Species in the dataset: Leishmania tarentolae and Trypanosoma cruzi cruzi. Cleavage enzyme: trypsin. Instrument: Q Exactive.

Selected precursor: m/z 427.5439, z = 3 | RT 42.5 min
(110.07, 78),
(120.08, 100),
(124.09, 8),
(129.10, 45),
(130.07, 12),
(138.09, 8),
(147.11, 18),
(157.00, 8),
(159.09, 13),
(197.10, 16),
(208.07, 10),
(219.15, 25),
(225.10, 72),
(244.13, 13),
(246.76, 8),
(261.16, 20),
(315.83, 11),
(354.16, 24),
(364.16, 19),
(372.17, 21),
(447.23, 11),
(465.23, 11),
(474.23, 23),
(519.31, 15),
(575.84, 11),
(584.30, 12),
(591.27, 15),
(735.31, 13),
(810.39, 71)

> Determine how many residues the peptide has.
10 residues.

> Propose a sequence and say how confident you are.
1. VFSHPEHWNK [high, 99%]

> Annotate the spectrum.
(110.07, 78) H immonium,
(120.08, 100) F immonium,
(124.09, 8) n/a,
(129.10, 45) y1-H2O,
(130.07, 12) n/a,
(138.09, 8) n/a,
(147.11, 18) y1,
(157.00, 8) n/a,
(159.09, 13) W immonium,
(197.10, 16) int(SH-CO),
(208.07, 10) n/a,
(219.15, 25) a2,
(225.10, 72) int(SH),
(244.13, 13) y2-NH3,
(246.76, 8) n/a,
(261.16, 20) y2,
(315.83, 11) n/a,
(354.16, 24) int(FSH-H2O),
(364.16, 19) int(HPE),
(372.17, 21) int(FSH),
(447.23, 11) y3,
(465.23, 11) y7-H2O^2,
(474.23, 23) y7^2,
(519.31, 15) n/a,
(575.84, 11) n/a,
(584.30, 12) y4,
(591.27, 15) y9^2,
(735.31, 13) n/a,
(810.39, 71) y6

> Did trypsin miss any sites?
There are none.

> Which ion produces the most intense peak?
The signal at m/z 120.08 is annotated F immonium: the immonium ion of phenylalanine.